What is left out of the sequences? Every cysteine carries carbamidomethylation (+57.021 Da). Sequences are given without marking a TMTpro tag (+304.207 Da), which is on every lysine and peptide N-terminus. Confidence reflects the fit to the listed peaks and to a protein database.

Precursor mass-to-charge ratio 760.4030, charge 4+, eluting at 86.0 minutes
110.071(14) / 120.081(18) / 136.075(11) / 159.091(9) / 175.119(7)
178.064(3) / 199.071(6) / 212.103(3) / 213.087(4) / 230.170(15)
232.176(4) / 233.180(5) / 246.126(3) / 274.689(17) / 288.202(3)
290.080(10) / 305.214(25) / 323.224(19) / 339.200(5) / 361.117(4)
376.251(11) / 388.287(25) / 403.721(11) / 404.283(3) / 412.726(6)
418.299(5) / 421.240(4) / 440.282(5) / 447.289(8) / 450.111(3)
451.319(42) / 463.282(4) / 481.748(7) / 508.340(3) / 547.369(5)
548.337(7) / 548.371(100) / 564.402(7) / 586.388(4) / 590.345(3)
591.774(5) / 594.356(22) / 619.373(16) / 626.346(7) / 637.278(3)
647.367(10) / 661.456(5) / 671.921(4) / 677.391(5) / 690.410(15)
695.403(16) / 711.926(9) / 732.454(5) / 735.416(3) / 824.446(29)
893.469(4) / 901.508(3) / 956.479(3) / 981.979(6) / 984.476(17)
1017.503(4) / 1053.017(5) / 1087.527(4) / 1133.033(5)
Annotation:
y1 +K	451.32
y2 +P	548.37
y2²⁺	274.69
y3 +L	661.46
b1 +A	376.25
b2 +A	447.29
b3 +F	594.36
b4 +T	695.40
b5 +E	824.45
b6 +C	984.48
b12²⁺	981.98
b13²⁺ +A	1017.50
b14²⁺ +A	1053.02
b15²⁺ +C	1133.03
b4-H2O	677.39
a6	956.48
int EC	290.08
int CQ(+0.98)A	361.12
int ECC	450.11
int DK	548.34
int ADK	619.37
int AADK	690.41
int KAAC	735.42
F immonium	120.08
cleaved tag	305.21
Peptide: AAFTECCQ(+0.98)AADKAACLLPK
Chance of being right: 98%
Modified residues: deamidation on Q8 | Matched intensity: 60% | Bonds covered: 13 of 18 | Protein match: Albumin (ALB, P02768) | Protein positions: 187-205 | Observed mass: 3037.583 Da | Order not fixed by the main ion series: C7-K12

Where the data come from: Biological source: Homo sapiens. Digestion enzyme: trypsin. Recorded with HCD fragmentation (instrument: Orbitrap Exploris 480).